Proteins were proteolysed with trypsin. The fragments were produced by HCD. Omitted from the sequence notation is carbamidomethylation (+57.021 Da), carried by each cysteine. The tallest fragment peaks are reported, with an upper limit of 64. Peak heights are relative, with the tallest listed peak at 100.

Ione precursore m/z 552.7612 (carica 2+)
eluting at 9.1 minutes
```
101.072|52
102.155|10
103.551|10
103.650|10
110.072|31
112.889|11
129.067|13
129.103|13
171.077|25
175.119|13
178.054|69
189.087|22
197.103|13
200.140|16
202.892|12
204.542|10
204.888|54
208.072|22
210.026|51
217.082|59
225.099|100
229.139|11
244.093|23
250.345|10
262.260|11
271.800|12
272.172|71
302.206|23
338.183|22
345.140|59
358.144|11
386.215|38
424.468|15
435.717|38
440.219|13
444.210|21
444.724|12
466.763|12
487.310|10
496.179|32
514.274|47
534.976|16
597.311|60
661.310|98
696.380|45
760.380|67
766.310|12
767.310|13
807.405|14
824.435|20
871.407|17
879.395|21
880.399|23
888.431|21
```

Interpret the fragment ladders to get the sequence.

Precursor (2+) at m/z 552.7612: neutral mass 1103.508 Da.

Take water plus a proton (19.018) as the start and read the y series from the C-terminus:
y1 175.119: +156.101 = R
y2 272.172: +97.053 = P
y3 386.215: +114.043 = N
y4 514.274: +128.059 = Q
y5 661.310: +147.036 = M(+15.99)
y6 760.380: +99.070 = V
y7 888.431: +128.051 = Q
Gap from the last y ion to MH+: 216.08 = a mass that would fit D + T, or E + S

Beginning at a proton (1.007), read the b ions from the N-terminus:
b2 217.082: +216.075 = a mass that would fit D + T, or E + S
b3 345.140: +128.058 = Q
b4 444.210: +99.070 = V

These steps get as far as (216.075 Da)QVM[Oxidation]QNPR, leaving the gaps open.

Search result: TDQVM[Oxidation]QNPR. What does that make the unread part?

216.075 = TD (calculated 216.075)
The whole peptide comes to 1103.503 Da, against 1103.508 measured.

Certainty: 0.99
Peak identities:
175.119  y1
272.172  y2
386.215  y3
514.274  y4
661.310  y5
760.380  y6
888.431  y7
444.724  y7(2+)
217.082  b2
345.140  b3
444.210  b4
597.311  y5-64
696.380  y6-64
824.435  y7-64
871.407  y7-17
189.087  a2
101.072  imm Q